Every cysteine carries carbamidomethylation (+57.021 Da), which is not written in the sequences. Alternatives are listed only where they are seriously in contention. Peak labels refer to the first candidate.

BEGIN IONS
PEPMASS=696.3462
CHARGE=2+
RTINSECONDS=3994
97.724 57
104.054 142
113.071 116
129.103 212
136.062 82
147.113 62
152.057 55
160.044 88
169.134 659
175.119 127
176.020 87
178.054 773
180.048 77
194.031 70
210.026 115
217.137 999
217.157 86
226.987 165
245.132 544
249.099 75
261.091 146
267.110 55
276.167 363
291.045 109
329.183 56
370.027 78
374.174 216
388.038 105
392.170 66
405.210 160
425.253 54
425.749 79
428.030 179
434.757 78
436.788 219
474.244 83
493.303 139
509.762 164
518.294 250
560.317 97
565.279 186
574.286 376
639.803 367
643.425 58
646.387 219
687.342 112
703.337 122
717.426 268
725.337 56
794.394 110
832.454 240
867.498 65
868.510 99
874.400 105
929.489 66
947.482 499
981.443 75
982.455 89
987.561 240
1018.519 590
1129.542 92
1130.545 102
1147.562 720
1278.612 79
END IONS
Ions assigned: 175.119 = y1; 276.167 = y2; 405.210 = y3; 518.294 = y4; 646.387 = y5; 717.426 = y6; 832.454 = y7; 947.482 = y8; 474.244 = y8^2; 1018.519 = y9; 509.762 = y9^2; 1147.562 = y10; 574.286 = y10^2; 1278.612 = y11; 639.803 = y11^2; 245.132 = b2; 374.174 = b3; 874.400 = b8; 1129.542 = y10-18; 1130.545 = y10-17; 565.279 = y10-18^2; 217.137 = a2; 687.342 = precursor-18^2; 261.091 = internal-ME; 104.054 = imm M
Leading candidate: LMEADDAKLETR, probability 99%
Error: +1.2 ppm | Protein: Uncharacterized epimerase/dehydratase SAV0553 (SAV0553, Q99W56) | Position in protein: 225-236 | Taxon: Staphylococcus aureus | Order not fixed by the main ion series: none

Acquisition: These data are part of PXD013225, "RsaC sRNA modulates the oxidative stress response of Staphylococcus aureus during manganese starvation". Sample source (organism): Staphylococcus aureus. The proteins underwent trypsin digestion.